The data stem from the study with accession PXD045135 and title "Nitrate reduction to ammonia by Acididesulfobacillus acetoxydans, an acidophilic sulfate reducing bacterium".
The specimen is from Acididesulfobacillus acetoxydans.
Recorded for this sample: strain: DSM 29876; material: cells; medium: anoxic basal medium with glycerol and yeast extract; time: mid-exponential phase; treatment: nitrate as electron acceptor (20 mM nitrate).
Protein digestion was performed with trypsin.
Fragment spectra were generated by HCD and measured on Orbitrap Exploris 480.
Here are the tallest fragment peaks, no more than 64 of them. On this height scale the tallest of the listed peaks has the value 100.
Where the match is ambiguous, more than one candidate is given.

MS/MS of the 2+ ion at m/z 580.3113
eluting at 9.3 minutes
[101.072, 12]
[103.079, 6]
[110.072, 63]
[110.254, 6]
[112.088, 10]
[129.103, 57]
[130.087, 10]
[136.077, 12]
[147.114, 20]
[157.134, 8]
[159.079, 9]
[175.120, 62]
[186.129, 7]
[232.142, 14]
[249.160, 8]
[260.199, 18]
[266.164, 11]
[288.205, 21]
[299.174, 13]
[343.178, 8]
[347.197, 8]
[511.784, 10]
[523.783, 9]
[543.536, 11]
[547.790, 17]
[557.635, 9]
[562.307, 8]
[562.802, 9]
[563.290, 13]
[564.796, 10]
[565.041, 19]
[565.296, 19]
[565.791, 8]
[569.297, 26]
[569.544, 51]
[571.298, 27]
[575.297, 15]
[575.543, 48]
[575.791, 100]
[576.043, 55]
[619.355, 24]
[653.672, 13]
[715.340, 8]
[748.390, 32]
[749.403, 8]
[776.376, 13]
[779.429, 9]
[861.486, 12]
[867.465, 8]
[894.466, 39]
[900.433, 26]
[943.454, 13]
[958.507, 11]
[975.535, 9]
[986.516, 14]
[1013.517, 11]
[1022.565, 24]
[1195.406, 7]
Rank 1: HKDYVQEIK - very high, 99%
Calculated mass: 1158.6033 Da
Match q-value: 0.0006
Protein's organism: Acididesulfobacillus acetoxydans
Marked peaks: imm Q (101.072); imm H (110.072); y1-H2O+ (129.103); y1-NH3+ (130.087); imm Y (136.077); y1+ (147.114); y2+ (260.199); b2+ (266.164); y8++ (511.784); y7+ (894.466); b7+ (900.433); b8+ (1013.517); y8+ (1022.565)